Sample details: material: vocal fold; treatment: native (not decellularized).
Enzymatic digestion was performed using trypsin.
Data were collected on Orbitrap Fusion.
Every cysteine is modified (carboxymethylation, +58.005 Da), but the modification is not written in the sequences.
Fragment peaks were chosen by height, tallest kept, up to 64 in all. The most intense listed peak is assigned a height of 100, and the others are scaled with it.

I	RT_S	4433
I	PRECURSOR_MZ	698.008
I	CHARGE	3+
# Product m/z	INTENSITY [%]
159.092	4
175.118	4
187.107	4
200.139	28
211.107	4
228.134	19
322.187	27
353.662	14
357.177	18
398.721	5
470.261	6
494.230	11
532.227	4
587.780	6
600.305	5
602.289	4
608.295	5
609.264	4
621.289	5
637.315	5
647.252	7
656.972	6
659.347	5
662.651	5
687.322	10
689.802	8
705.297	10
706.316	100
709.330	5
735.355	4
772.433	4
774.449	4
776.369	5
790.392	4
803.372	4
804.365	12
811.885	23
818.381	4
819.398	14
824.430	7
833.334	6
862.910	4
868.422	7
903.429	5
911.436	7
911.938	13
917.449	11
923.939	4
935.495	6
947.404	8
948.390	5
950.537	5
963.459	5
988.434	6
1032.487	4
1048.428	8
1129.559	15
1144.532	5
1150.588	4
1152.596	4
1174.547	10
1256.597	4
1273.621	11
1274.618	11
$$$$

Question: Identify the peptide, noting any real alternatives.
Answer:
1. NLEIPGHSDPNVIPDGDFR: 99%

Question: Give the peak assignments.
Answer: 706.316 is y6, 200.139 is a2, 322.187 is y2, 811.885 is y15++, 228.134 is b2, 357.177 is b3, 1129.559 is y10, 819.398 is y7, 353.662 is y6++, 494.230 is y4, 1274.618 is b12 M+1, 1273.621 is b12, 1174.547 is b11, 868.422 is y16++, 587.780 is b11++, 470.261 is b4, 637.315 is b12++, 963.459 is b9, 175.118 is y1, 609.264 is y5, 923.939 is y17-H2O++, 211.107 is b2-NH3, 1256.597 is b12-NH3, 803.372 is y15-NH3++

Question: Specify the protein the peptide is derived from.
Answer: C4a anaphylatoxin (A0A8D1JAI8), residues 955 to 973 (shared; other genes: 37).

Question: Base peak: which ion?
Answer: m/z 706.316 is labelled y6, which refers to the last 6 residues (PDGDFR), charge 1+.

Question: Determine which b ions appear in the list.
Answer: b2, b3, b4, b9, b11 and b12.

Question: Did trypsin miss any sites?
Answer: None were missed.